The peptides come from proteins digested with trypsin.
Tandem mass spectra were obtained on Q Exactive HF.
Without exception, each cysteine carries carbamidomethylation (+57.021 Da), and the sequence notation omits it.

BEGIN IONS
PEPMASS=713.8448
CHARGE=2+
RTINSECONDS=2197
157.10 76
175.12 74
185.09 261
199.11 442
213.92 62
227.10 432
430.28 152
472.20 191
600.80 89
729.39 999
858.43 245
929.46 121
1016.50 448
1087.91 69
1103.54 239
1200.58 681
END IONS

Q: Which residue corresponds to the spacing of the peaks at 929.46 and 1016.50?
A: A residue mass of 87.03, that of serine (S), matches the observed gap of 87.04.

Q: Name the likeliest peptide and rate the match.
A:
- PEPSSAEPSDLAAR (confident)

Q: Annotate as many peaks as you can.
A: 175.12: y1, 430.28: y4, 729.39: y7, 858.43: y8, 929.46: y9, 1016.50: y10, 1103.54: y11, 1200.58: y12, 600.80: y12^2, 227.10: b2, 199.11: a2, 157.10: internal-PS-28, 185.09: internal-PS, 472.20: internal-PSSAE

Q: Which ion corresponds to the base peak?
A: The m/z 729.39 peak is y7, meaning the last 7 residues (PSDLAAR), charge 1+.

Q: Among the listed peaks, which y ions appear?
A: y1, y4, y7, y8, y9, y10, y11 and y12.